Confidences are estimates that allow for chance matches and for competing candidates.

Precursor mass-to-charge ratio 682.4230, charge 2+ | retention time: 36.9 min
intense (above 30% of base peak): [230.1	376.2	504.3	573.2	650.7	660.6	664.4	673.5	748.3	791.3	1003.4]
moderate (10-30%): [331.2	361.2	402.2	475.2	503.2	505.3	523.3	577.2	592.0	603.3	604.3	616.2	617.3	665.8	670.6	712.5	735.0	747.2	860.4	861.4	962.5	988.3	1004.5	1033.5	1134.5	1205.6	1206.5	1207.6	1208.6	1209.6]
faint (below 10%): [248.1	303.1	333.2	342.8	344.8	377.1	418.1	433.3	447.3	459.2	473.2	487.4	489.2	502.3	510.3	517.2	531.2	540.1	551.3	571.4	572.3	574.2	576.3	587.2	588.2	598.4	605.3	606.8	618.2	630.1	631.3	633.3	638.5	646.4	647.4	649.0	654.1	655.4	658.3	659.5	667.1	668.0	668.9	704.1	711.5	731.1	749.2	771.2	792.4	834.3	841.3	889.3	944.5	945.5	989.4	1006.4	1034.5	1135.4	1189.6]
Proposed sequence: (tmt)-TATIMIQK(tmt)
Estimated probability: 0.99
Other possibilities: none in contention
Elemental formula: C55[13C]8H112N12[15N]2O16S
Calculated monoisotopic mass: 1362.8311 Da
Share of listed intensity explained: 33%
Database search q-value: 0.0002
Protein match: Unconventional myosin-Vb (MYO5B, Q9ULV0)
Location: 766-773
Species: Homo sapiens
Order taken from the database: none
Assignments: {"y1": 376.2, "y2": 504.3, "y4": 748.3, "y6": 962.5, "y7": 1033.5, "y7(2+)": 517.2, "b1": 331.2, "b2": 402.2, "b3": 503.2, "b4": 616.2, "b5": 747.2, "b6": 860.4, "b7": 988.3, "y6-H2O": 944.5, "b4-H2O": 598.4, "a1": 303.1, "a3": 475.2, "p-H2O(2+)": 673.5, "y1 M+1": 377.1, "y2 M+1": 505.3, "y4 M+1": 749.2, "b7 M+1": 989.4, "y7 M+1": 1034.5}

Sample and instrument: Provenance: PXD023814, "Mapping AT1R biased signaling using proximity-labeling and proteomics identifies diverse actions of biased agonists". This sample is of Homo sapiens origin. Experimental condition: material: cells (streptavidin-enriched proximity-labeled proteins); genotype: doxycycline-inducible AT1R-APEX overexpression; extract: biotin-streptavidin enrichment; method: TMT multiplexed labeling, Orbitrap. The proteins had been digested by trypsin. These are CID spectra. Low-resolution MS/MS; allow 0.5 m/z on fragment masses.